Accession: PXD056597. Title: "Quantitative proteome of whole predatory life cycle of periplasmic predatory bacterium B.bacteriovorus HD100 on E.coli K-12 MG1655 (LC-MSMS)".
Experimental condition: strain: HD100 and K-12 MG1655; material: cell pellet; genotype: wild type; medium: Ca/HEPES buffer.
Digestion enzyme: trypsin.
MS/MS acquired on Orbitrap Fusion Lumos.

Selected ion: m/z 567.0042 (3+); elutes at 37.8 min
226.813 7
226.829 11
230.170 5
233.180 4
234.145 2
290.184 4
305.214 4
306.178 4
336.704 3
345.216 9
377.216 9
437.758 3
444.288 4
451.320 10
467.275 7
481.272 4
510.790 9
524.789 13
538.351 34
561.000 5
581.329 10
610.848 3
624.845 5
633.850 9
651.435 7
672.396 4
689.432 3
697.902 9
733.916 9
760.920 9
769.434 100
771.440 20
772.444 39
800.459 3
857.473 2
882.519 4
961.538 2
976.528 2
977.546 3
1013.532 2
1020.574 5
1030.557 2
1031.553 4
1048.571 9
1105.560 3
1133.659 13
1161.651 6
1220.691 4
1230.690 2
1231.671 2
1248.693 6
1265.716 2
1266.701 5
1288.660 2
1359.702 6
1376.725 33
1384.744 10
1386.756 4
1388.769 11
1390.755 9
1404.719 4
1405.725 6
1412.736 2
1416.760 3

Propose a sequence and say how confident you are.
  (+304.21)-RVEQGSSISK(+304.21), 99%

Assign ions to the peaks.
538.351 is y2+; 524.789 is b7++; 1133.659 is a8+; 451.320 is y1+; 581.329 is b8++; 1048.571 is b7+; 345.216 is b3++; 651.435 is y3+; 1248.693 is b9+; 1161.651 is b8+; 624.845 is b9++; 561.000 is precursor-H2O+++; 1020.574 is a7+; 1031.553 is b7-NH3+; 672.396 is b3-NH3+; 882.519 is y6+; 305.214 is whole tag; 481.272 is b6++; 1220.691 is y9-H2O+; 800.459 is b4-NH3+; 689.432 is b3+; 437.758 is b5++; 610.848 is y9-H2O++; 336.704 is b3-NH3++; 1030.557 is b7-H2O+; 961.538 is b6+; 1231.671 is b9-NH3+; 857.473 is b5-NH3+

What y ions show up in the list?
y1, y2, y3 and y6.

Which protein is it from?
Methyl-accepting chemotaxis protein (mcpA, Q6MJE7), residues 626 to 635.

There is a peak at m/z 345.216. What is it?
Peak at m/z 345.216, assigned b3++: the first 3 residues (RVE), charge 2+.